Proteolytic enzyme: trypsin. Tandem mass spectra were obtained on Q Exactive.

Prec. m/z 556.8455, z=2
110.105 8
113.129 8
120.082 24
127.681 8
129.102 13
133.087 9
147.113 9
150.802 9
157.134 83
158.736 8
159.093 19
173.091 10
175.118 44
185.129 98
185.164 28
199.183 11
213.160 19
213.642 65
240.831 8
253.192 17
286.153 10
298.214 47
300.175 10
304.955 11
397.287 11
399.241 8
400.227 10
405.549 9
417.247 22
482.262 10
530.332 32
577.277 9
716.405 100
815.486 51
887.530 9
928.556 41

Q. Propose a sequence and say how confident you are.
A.
1. ALLVWLLER [99%]

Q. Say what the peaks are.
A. 157.13 a2; 159.09 imm W; 175.12 y1; 185.13 b2; 185.16 internal-LV-CO; 213.16 internal-LV; 286.15 y2-H2O; 298.21 b3; 397.29 b4; 399.24 y3-H2O; 417.25 y3; 530.33 y4; 716.41 y5; 815.49 y6; 928.56 y7

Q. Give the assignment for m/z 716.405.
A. The peak at m/z 716.405 comes from y5, that is, the last 5 residues (WLLER), charge 1+.